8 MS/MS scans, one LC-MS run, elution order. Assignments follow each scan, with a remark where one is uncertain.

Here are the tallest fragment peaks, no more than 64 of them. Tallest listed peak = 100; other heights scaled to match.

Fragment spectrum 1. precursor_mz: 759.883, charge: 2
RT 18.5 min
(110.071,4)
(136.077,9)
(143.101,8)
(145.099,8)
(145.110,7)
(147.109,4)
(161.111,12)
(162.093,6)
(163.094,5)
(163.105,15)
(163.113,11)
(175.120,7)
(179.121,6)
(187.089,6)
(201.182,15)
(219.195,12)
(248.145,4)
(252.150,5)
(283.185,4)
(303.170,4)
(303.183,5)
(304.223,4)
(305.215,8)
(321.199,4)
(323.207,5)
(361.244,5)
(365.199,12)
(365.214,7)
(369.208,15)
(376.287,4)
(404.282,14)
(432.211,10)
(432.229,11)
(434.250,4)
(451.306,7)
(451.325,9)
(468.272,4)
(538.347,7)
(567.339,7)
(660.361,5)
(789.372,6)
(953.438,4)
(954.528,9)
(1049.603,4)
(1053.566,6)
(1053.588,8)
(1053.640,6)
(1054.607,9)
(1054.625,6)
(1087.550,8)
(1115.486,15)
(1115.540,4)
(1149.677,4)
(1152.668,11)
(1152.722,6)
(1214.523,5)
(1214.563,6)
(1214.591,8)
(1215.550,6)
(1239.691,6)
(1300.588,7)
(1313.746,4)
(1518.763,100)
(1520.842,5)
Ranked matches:
- (+304.21)-VYYELDEQR	probable
Theoretical neutral mass: 1517.7669 Da
Share of listed intensity explained: 33%
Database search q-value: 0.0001
Fragment assignments:
175.120,y1
303.183,y2
789.372,y6
1115.486,y8
404.282,b1
567.339,b2
1087.550,b6
954.528,b5-H2O
376.287,a1
1518.763,p
136.077,imm Y

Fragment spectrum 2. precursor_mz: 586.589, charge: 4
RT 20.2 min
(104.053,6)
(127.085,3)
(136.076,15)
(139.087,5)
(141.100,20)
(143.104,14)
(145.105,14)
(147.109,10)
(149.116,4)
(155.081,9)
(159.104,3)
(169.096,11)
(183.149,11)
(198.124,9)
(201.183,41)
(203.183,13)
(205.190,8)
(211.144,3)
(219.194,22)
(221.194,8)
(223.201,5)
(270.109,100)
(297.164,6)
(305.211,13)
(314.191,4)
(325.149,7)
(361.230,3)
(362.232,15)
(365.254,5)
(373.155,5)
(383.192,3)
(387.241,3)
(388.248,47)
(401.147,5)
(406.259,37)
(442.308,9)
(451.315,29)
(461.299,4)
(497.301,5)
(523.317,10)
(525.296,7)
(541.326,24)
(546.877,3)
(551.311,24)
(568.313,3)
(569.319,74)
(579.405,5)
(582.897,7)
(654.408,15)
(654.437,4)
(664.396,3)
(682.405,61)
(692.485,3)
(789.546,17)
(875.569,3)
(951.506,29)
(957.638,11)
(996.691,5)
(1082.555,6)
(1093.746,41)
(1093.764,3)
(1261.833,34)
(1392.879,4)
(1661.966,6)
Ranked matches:
- (+304.21)-TYLPGDMPAPLK(+304.21)K(+304.21)	secure
Theoretical neutral mass: 2342.3800 Da
Share of listed intensity explained: 61%
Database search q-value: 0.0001
Fragment assignments:
451.315,y1
442.308,y2^2+
996.691,y3
1093.764,y4
365.254,y4^3+
582.897,y5^2+
1261.833,y6
1392.879,y7
1661.966,y10
406.259,b1
569.319,b2
682.405,b3
951.506,b6
1082.555,b7
551.311,b2-H2O
664.396,b3-H2O
541.326,a2
654.408,a3
127.085,int PG-CO
141.100,int PA-CO
155.081,int PG
169.096,int PA
183.149,int LP-CO
211.144,int LP
270.109,int PGD
383.192,int LPGD
401.147,int PGDM
104.053,imm M
136.076,imm Y
305.211,whole tag

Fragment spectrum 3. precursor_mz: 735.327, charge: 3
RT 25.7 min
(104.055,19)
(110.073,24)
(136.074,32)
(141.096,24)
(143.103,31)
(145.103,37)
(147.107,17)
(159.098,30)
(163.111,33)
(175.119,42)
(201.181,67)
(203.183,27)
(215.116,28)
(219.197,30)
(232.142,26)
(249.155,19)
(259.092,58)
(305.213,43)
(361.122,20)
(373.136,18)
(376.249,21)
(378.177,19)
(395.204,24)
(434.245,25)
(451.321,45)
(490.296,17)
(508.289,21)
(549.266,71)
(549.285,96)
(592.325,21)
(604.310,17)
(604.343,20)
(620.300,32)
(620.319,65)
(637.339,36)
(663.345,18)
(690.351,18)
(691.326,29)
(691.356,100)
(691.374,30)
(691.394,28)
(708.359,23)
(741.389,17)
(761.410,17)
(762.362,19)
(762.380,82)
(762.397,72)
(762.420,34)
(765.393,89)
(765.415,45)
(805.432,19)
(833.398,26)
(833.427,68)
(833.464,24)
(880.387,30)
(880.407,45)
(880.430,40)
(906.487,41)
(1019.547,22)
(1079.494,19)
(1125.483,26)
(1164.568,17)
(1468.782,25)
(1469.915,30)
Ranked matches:
- (+304.21)-EDAAAAMDNMDGAELYGR	secure
Theoretical neutral mass: 2202.9828 Da
Share of listed intensity explained: 45%
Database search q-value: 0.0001
Fragment assignments:
175.119,y1
232.142,y2
395.204,y3
508.289,y4
637.339,y5
708.359,y6
765.393,y7
880.407,y8
1125.483,y10
549.285,b2
620.319,b3
691.356,b4
762.397,b5
833.427,b6
1079.494,b8
215.116,y2-NH3
378.177,y3-NH3
620.300,y5-NH3
690.351,y6-H2O
592.325,a3
805.432,a6
373.136,int DGAE
104.055,imm M
136.074,imm Y
305.213,whole tag

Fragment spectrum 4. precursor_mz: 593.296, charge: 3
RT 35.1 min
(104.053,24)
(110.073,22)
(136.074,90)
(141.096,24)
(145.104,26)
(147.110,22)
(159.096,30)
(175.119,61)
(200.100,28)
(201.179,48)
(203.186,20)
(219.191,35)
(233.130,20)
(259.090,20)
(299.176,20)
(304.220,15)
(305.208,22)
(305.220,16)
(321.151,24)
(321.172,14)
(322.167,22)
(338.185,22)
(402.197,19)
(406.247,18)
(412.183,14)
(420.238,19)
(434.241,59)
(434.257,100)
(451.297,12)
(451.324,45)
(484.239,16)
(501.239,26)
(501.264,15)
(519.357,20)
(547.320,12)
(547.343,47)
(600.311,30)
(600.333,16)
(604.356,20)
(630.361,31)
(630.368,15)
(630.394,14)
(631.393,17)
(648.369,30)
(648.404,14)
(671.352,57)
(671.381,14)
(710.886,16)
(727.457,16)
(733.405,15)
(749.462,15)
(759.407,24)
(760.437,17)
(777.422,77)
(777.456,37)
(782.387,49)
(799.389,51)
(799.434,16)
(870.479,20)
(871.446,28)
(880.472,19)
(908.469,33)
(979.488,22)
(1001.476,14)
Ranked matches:
- (+304.21)-ELTEMAQAVYYR	secure
Theoretical neutral mass: 1776.9023 Da
Share of listed intensity explained: 41%
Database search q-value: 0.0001
Fragment assignments:
175.119,y1
338.185,y2
501.239,y3
600.311,y4
671.352,y5
1001.476,y8
434.257,b1
547.343,b2
777.422,b4
908.469,b5
979.488,b6
321.151,y2-NH3
782.387,y6-NH3
630.368,b3-H2O
759.407,b4-H2O
880.472,a5
104.053,imm M
136.074,imm Y

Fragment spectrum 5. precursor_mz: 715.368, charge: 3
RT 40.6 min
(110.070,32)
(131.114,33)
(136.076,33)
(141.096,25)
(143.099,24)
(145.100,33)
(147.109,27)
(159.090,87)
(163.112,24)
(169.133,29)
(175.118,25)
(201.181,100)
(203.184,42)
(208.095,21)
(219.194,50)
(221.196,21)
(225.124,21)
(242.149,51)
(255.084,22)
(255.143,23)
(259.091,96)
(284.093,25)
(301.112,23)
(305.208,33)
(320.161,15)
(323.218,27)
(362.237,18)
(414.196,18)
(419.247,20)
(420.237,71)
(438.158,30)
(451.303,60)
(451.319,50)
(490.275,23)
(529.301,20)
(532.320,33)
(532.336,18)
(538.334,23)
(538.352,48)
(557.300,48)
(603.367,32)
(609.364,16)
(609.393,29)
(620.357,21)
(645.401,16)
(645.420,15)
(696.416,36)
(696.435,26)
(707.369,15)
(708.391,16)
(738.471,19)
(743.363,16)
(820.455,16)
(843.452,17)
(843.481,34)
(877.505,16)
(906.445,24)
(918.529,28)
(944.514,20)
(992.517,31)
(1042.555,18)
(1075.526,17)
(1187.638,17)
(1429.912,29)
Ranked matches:
- (+304.21)-DHWYPVSLVEDLNPR	probable
Theoretical neutral mass: 2143.1005 Da
Share of listed intensity explained: 20%
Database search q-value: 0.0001
Fragment assignments:
175.118,y1
743.363,y6
1042.555,y9
420.237,b1
557.300,b2
906.445,b4
255.143,y2-NH3
529.301,a2
110.070,imm H
136.076,imm Y
159.090,imm W

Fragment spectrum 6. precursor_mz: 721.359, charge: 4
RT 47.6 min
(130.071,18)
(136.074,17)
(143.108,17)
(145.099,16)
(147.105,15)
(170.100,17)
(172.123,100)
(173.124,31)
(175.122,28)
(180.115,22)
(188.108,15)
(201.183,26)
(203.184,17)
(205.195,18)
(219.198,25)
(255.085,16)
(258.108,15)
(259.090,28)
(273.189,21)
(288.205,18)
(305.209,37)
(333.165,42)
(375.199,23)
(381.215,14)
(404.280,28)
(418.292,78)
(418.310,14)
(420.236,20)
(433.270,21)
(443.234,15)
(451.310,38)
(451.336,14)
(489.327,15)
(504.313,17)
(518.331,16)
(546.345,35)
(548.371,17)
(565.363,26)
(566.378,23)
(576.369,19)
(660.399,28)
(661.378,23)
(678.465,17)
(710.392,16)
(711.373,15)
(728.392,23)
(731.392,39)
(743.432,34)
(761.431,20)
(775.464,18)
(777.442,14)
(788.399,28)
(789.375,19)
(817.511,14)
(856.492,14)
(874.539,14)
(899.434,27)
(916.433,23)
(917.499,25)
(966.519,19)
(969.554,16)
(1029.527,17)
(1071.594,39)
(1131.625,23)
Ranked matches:
- (+304.21)-QAHSFLTFANSTPMQWATAEALR	probable
Theoretical neutral mass: 2881.4488 Da
Share of listed intensity explained: 16%
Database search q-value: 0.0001
Fragment assignments:
175.122,y1
288.205,y2
731.392,y7
917.499,y8
433.270,b1
504.313,b2
728.392,b4
711.373,b10^2+
710.392,b4-H2O
1071.594,b7-H2O

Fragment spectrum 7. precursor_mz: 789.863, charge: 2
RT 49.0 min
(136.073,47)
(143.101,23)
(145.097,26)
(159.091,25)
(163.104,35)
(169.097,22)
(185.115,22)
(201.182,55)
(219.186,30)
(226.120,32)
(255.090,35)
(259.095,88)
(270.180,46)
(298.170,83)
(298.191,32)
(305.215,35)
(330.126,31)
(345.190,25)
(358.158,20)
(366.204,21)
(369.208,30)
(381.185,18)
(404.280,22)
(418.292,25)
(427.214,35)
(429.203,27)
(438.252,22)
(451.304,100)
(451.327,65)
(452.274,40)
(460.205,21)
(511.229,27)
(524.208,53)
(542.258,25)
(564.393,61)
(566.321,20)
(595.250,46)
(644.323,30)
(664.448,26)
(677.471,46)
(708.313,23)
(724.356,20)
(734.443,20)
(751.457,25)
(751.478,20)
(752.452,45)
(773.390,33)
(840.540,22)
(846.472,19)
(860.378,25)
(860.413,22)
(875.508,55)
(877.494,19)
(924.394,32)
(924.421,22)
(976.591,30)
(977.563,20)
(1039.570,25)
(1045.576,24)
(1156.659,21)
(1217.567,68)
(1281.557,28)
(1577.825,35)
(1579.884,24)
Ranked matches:
- (+42.01)-AAIEDLSELADSM(+15.99)R	probable
Theoretical neutral mass: 1577.7243 Da
Share of listed intensity explained: 16%
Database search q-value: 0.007
Fragment assignments:
524.208,y4
595.250,y5
924.421,y8
1281.557,y11
427.214,b4
860.413,y8-CH4SO
1217.567,y11-CH4SO
724.356,b7-H2O
270.180,a3

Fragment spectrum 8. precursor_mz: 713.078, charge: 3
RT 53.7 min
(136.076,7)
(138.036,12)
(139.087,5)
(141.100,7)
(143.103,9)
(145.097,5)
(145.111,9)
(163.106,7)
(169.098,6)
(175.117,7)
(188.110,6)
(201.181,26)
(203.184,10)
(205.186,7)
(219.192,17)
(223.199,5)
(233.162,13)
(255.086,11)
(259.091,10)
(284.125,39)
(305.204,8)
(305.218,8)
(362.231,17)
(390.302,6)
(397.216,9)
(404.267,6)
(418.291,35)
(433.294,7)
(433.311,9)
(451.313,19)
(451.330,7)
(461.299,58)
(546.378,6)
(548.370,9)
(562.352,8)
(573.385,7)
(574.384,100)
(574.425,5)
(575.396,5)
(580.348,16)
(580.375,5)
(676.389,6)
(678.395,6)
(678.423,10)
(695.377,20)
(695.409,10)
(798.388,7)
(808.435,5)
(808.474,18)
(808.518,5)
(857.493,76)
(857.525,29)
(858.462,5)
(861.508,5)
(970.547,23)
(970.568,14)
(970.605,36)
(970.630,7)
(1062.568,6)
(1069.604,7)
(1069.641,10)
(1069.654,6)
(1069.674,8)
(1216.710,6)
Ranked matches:
- (+304.21)-LPYLASSGPGFALLEAAR	uncertain
- (+304.21)-GVPHHLLGTQNVQK(+304.21) at M+1	outside chance
Another sequence also explains some of the peaks.
Fragment assignments (best match):
175.117,y1
418.291,b1
678.423,b3
390.302,a1
136.076,imm Y

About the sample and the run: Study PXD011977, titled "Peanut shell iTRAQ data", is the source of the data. In terms of species, the sample is from Arachis hypogaea. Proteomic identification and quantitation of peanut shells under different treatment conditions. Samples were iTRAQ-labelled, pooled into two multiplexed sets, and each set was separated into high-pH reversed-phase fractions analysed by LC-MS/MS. The sample: run type: fraction series; material: shell; extract: high-pH reversed-phase peptide fraction; itraq channels: mixed treatment conditions. The proteins were cleaved with trypsin. Measurements were performed with TripleTOF 5600 as the instrument.